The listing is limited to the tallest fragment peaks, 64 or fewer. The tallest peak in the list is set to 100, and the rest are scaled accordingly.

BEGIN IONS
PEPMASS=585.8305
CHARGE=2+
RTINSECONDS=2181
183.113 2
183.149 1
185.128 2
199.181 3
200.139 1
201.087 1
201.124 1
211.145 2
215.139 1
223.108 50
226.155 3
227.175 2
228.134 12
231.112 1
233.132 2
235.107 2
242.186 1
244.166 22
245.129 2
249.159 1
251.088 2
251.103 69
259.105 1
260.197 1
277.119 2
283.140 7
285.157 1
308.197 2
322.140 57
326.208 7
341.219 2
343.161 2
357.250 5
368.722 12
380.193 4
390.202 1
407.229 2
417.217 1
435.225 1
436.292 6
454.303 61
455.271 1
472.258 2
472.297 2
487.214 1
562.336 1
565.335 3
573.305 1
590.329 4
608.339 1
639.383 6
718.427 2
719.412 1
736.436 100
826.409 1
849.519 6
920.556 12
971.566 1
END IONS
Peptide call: SYALPGQPPLK (0.99)
Molecular formula: C55H87N13O15
Matched intensity: 83%
Backbone bonds with an ion: 7 of 10
From protein: Lipoprotein-releasing system ATP-binding protein LolD 2 (lolD2, Q8KCE8)
Protein positions: 27-37
Protein's organism: Chlorobaculum tepidum
Residues whose order the peaks leave open: S1-Y2, G6-Q7, L10-K11
Annotated peaks: y2 at 260.197; y3 at 357.250; y4 at 454.303; y6 at 639.383; y7 at 736.436; y7^2+ at 368.722; y8 at 849.519; y9 at 920.556; b2 at 251.103; b3 at 322.140; b4 at 435.225; y2-H2O at 242.186; y4-H2O at 436.292; y5-NH3 at 565.335; y7-NH3 at 719.412; b4-H2O at 417.217; a2 at 223.108; a4 at 407.229; int. LP-CO at 183.149; int. AL at 185.128; int. LP at 211.145; int. YA at 235.107; int. PGQ at 283.140; int. PPL at 308.197; int. PGQP at 380.193; int. PGQPPL at 590.329

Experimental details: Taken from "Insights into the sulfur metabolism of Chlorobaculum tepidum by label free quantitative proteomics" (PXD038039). organism=Chlorobaculum tepidum TLS. Protein cleavage by trypsin. MS/MS fragmentation: HCD.